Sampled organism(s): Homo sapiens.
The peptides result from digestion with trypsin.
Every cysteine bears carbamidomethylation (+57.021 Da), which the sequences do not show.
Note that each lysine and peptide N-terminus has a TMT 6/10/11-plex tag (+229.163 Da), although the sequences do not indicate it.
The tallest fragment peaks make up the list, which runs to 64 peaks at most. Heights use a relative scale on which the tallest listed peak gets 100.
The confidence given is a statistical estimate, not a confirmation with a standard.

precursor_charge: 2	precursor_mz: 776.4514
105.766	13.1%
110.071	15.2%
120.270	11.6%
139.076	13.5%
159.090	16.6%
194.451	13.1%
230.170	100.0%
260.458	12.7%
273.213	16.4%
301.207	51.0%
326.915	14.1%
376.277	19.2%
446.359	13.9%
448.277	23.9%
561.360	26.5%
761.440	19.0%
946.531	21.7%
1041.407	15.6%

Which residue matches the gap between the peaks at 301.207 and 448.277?
The spacing of 147.070 matches phenylalanine (F), whose residue mass is 147.068.

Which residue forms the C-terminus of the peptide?
That is lysine (K).

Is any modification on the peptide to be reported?
None to report.

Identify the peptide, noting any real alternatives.
AFLAEANVMK - almost certain

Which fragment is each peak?
intact tag (230.170), a1 (273.213), b1 (301.207), y1 (376.277), b2 (448.277), b3 (561.360), b5 (761.440), b7 (946.531)

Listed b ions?
b1, b2, b3, b5 and b7.